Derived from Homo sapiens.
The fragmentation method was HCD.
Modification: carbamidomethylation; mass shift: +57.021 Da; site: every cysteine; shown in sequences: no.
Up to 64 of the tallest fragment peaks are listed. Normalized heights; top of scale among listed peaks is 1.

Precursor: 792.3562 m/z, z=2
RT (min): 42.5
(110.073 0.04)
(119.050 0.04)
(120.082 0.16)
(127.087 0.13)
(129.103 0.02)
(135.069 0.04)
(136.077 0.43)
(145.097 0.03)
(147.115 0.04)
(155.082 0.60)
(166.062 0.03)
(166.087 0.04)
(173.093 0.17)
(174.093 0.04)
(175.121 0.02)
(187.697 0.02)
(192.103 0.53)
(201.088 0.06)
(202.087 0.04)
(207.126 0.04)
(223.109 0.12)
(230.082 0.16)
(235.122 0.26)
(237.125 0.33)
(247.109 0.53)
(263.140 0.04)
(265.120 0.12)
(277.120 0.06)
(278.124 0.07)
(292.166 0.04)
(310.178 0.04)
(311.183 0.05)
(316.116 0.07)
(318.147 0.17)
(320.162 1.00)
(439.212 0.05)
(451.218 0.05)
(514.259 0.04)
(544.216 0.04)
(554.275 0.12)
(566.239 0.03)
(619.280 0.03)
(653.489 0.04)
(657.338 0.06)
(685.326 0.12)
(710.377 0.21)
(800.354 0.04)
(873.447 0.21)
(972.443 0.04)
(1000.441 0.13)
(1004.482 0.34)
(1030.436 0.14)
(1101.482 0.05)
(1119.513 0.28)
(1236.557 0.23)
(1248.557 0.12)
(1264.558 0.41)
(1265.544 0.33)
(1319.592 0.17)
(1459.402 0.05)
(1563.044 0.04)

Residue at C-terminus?
That is phenylalanine (F).

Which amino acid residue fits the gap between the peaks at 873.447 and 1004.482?
The peaks are 131.035 apart, matching methionine (M) with residue mass 131.040.

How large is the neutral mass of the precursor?
It is 1582.698 Da, since (m/z − 1.00728) × 2 gives that value.

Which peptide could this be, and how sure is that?
YTAEDMYRPHPGF (confidence 99%)

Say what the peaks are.
y3	320.162
internal PG	155.082
b2-H2O	247.109
imm(Y)	136.077
b10	1264.558
y8	1004.482
a2	237.125
y9	1119.513
internal PH	235.122
a10	1236.557
y7	873.447
y6	710.377
internal TA	173.093
b3-H2O	318.147
y11	1319.592
imm(F)	120.082
b8	1030.436
internal PG-CO	127.087
y2	223.109
y10	1248.557
b2	265.120
y5	554.275
internal AED	316.116
internal AE	201.088
internal MYR	451.218
y4-H2O	439.212
imm(H)	110.073
internal PH-CO	207.126
y1	166.087
internal TA-CO	145.097
internal DMYR	566.239